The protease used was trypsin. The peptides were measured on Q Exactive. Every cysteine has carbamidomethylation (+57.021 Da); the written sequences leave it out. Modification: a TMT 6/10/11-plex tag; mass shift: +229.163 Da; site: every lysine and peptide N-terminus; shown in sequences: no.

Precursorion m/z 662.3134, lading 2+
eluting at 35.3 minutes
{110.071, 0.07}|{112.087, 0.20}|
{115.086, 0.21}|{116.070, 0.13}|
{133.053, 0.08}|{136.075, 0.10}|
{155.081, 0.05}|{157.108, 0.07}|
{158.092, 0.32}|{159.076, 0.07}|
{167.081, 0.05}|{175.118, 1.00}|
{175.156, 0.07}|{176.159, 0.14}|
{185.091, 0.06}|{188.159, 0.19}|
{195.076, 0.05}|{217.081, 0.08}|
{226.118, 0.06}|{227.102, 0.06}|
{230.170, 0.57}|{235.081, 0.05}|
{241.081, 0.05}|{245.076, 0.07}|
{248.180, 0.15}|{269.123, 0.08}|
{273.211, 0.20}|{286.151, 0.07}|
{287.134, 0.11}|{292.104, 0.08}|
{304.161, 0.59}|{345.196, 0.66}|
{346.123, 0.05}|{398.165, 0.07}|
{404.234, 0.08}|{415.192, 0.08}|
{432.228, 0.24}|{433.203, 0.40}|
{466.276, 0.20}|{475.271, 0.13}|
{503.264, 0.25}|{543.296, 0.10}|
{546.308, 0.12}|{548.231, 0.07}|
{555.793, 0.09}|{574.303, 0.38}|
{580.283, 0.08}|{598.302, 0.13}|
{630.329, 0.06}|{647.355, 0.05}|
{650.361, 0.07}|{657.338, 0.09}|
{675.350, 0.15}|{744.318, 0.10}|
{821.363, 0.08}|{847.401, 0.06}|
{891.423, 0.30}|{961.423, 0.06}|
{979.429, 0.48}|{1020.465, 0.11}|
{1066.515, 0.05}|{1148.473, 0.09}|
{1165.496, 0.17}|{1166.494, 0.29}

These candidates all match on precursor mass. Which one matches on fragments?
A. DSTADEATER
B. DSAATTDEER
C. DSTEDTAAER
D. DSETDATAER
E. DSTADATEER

DSAATTDEER, listed as B. b and y ions matched in the spectrum: 6 for A, 13 for B, 6 for C, 6 for D and 8 for E.

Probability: 0.99
Fragment annotation: 175.118: y1, 345.196: b1, 304.161: y2, 230.170: cleaved tag, 979.429: y9, 433.203: y3, 574.303: b4, 158.092: y1-NH3, 891.423: b7, 503.264: b3, 432.228: b2, 112.087: Imm-R-NH3, 675.350: b5, 475.271: a3, 546.308: a4, 1020.465: b8, 287.134: y2-NH3, 657.338: b5-H2O, 415.192: y3-H2O, 217.081: internal TD, 404.234: a2, 821.363: y7, 159.076: internal SA, 286.151: y2-H2O, 157.108: y1-H2O, 548.231: y4, 245.076: internal DE, 961.423: y9-H2O, 647.355: a5, 346.123: internal TDE